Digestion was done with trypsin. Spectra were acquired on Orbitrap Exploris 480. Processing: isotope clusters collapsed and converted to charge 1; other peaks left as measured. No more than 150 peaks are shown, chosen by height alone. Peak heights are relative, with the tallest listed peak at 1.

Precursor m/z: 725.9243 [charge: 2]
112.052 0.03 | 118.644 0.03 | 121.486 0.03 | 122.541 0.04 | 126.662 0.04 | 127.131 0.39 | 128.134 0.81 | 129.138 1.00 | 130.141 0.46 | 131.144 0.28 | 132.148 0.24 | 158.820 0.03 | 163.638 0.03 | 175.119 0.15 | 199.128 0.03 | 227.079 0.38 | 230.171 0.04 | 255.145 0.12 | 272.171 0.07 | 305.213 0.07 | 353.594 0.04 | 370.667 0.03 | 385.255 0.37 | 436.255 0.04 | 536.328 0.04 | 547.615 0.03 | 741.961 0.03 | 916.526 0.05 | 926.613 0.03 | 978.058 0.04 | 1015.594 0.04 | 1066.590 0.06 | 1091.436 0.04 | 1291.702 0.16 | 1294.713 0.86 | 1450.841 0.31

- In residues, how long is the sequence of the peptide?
  The peptide is 10 residues long.

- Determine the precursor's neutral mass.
  1449.834 Da, i.e. (m/z − 1.00728) × 2.

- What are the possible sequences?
  [TMTpro]-MVFIGVDLPR
Match probability: 99%

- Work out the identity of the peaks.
  reporter = 127.13; reporter = 128.13; reporter = 129.14; reporter = 130.14; reporter = 131.14; reporter = 132.15; y1 = 175.12; y2-NH3 = 255.15; y2 = 272.17; cleaved tag = 305.21; y3 = 385.26; b1 = 436.26; y8 = 916.53; y9 = 1015.59; b7 = 1066.59; precursor = 1450.84

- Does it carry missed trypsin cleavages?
  No missed sites.

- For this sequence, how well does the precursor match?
  Against the calculated m/z of 725.9242, the error is +0.1 ppm.

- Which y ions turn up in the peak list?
  y1, y2, y3, y8 and y9.